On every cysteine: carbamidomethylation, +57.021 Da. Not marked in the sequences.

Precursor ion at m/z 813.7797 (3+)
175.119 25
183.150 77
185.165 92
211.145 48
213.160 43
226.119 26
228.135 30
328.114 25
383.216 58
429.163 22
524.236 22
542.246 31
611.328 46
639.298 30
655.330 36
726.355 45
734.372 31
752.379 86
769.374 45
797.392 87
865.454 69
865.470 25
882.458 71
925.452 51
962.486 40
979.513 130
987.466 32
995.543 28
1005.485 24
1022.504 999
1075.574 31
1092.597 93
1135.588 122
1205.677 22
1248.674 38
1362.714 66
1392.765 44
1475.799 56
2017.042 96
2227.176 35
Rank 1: IVPLPDDTLLNLLPQADIDAHR
Match confidence: 0.50
Other candidates: IVPLPDDTILNLLPQADIDAHR 0.50
The I/L forms fit the peaks equally well.
Observed mass: 2438.317 Da
Ions assigned, assuming the first: 175.12 (y1), 383.22 (y3), 611.33 (y5), 726.36 (y6), 797.39 (y7), 925.45 (y8), 1022.50 (y9), 1135.59 (y10), 1248.67 (y11), 1362.71 (y12), 1475.80 (y13), 2017.04 (y18), 2227.18 (y20), 213.16 (b2), 1005.49 (y9-NH3), 185.17 (a2), 183.15 (int. PL-CO), 211.15 (int. PL), 226.12 (int. PQ), 228.14 (int. LN), 328.11 (int. PDD), 429.16 (int. PDDT), 542.25 (int. PDDTL), 639.30 (int. PLPDDT), 655.33 (int. PDDTLL)

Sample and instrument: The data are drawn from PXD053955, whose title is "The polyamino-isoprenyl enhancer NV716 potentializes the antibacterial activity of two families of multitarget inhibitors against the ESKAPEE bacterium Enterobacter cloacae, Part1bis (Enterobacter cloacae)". Sample: Enterobacter cloacae. Experimental condition: strain: ATCC 23355; material: cell lysate; extract: streptavidin enrichment of click-labelled proteins. Enzyme used for proteolysis: trypsin. Spectrometer: Q Exactive Plus. These are deconvoluted peaks, so an ion of higher charge, the precursor included, can appear at its 1+ m/z.